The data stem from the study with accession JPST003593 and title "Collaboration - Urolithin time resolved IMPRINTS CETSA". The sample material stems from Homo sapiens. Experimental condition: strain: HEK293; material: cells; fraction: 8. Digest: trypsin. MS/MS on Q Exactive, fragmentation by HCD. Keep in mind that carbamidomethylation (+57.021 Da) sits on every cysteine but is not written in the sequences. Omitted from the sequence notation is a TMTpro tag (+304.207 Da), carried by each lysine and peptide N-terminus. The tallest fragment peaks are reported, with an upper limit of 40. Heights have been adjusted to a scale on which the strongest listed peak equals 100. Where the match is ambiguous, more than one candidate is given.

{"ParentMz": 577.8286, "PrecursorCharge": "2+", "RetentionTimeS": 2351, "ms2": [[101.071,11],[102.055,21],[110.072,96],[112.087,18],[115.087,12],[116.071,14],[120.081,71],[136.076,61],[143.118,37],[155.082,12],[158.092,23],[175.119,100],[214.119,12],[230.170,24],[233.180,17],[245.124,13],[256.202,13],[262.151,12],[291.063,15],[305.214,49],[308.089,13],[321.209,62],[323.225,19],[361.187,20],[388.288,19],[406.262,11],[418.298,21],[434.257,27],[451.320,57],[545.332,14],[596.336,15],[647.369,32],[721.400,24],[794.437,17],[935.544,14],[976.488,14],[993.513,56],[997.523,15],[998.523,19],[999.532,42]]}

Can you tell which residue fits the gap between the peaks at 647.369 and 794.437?
A gap of 147.068 fits phenylalanine (F), residue mass 147.068.

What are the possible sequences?
EVNFVSR
Probability: 98%
Runners-up: none close

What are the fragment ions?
{"102.055": "immonium E", "112.087": "immonium R-17", "120.081": "immonium F", "158.092": "y_1-17", "175.119": "y_1", "245.124": "y_2-17", "262.151": "y_2", "305.214": "intact tag", "361.187": "internal VNF", "406.262": "a_1", "434.257": "b_1", "647.369": "b_3", "721.400": "y_6", "794.437": "b_4"}

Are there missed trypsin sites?
None present.

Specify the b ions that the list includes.
b1, b3 and b4.

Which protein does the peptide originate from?
NEDD4-binding protein 1 (N4BP1, O75113), residues 503 to 509.

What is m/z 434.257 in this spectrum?
Peak m/z 434.257 -> b_1: the first residue (E), charge 1+.